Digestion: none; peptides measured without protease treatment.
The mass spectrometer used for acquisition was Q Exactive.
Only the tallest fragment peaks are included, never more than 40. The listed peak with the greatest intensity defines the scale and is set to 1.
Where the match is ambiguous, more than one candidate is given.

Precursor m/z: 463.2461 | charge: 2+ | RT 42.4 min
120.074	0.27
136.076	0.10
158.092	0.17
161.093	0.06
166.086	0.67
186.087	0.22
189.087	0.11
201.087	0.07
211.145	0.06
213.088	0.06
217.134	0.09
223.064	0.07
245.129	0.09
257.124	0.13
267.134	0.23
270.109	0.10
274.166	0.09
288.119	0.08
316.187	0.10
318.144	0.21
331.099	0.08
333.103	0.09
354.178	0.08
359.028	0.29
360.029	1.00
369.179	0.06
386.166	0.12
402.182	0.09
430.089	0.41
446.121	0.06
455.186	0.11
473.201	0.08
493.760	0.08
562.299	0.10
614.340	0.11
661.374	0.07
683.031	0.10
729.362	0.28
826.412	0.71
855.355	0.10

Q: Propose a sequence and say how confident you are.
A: VPDLVHVM[Oxidation] (high, 99%)

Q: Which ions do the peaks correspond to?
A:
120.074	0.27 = unassigned
136.076	0.10 = unassigned
158.092	0.17 = unassigned
161.093	0.06 = unassigned
166.086	0.67 = unassigned
186.087	0.22 = unassigned
189.087	0.11 = unassigned
201.087	0.07 = unassigned
211.145	0.06 = unassigned
213.088	0.06 = unassigned
217.134	0.09 = unassigned
223.064	0.07 = unassigned
245.129	0.09 = unassigned
257.124	0.13 = unassigned
267.134	0.23 = unassigned
270.109	0.10 = unassigned
274.166	0.09 = unassigned
288.119	0.08 = unassigned
316.187	0.10 = unassigned
318.144	0.21 = unassigned
331.099	0.08 = unassigned
333.103	0.09 = unassigned
354.178	0.08 = unassigned
359.028	0.29 = unassigned
360.029	1.00 = unassigned
369.179	0.06 = unassigned
386.166	0.12 = unassigned
402.182	0.09 = y3
430.089	0.41 = unassigned
446.121	0.06 = unassigned
455.186	0.11 = unassigned
473.201	0.08 = unassigned
493.760	0.08 = unassigned
562.299	0.10 = unassigned
614.340	0.11 = y5
661.374	0.07 = b6
683.031	0.10 = unassigned
729.362	0.28 = y6
826.412	0.71 = y7
855.355	0.10 = unassigned

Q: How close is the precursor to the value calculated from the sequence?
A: Compared with the calculated m/z (463.2442), the error amounts to +4.1 ppm.

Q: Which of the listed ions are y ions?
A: y3, y5, y6 and y7.

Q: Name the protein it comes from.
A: Protein phosphatase 1A (PPM1A, P35813), residues 327 to 334.

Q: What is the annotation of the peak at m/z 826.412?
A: m/z: 826.412 | Ion: y7 | Description: the last 7 residues (PDLVHVM), charge 1+